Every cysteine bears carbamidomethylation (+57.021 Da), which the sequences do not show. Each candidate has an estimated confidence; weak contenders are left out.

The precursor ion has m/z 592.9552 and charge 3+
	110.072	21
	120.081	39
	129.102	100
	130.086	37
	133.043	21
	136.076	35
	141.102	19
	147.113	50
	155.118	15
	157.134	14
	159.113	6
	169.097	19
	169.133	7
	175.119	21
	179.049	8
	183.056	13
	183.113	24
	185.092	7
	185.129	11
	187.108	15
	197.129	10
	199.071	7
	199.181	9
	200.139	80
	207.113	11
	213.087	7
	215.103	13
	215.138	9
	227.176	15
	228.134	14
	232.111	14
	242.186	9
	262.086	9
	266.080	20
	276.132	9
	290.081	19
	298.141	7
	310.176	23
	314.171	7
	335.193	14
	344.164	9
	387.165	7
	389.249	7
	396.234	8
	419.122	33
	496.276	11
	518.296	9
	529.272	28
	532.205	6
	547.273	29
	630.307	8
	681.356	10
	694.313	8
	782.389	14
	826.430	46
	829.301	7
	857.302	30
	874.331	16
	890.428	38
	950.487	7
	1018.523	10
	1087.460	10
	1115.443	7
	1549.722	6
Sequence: NLCEELKPVM[+15.9949]PDSTK
Confidence in the match: almost certain, 99%
Mods: oxidation on M10
Precursor mass error: +0.2 ppm
Backbone bonds with an ion: 7 of 14
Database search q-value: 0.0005
Protein match: Nuclease HARBI1 (LOC118273816, A0A9R0DB99)
Organism: Spodoptera frugiperda
Precursor neutral mass: 1775.844 Da
Order not fixed by the main ion series: N1-L2, C3-L6, P8-V9, P11-D12, S13-T14
What each peak is:
- 129.102: y1-H2O
- 200.139: a2
- 147.113: y1
- 826.430: y8-CH4SO
- 890.428: y8
- 130.086: y1-NH3
- 419.122: int(CEE)
- 547.273: y5
- 133.043: immonium C(cam)
- 335.193: y3
- 228.134: b2
- 1018.523: y9
- 344.164: int(PVM[+15.9949])
- 694.313: y6
- 630.307: y6-CH4SO
- 532.205: int(LCEE)
- 1549.722: y13

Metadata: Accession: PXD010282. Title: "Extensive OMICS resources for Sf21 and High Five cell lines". The study covers Spodoptera frugiperda and Trichoplusia ni. Experimental condition: strain: Sf21; material: cells; extract: tryptic peptides, high pH reversed-phase prefractionated; method: MaxQuant Andromeda peak list, HCD FTMS. Proteins were proteolysed with trypsin. The peak lists were processed by MaxQuant, which moves fragments of known charge to their 1+ m/z.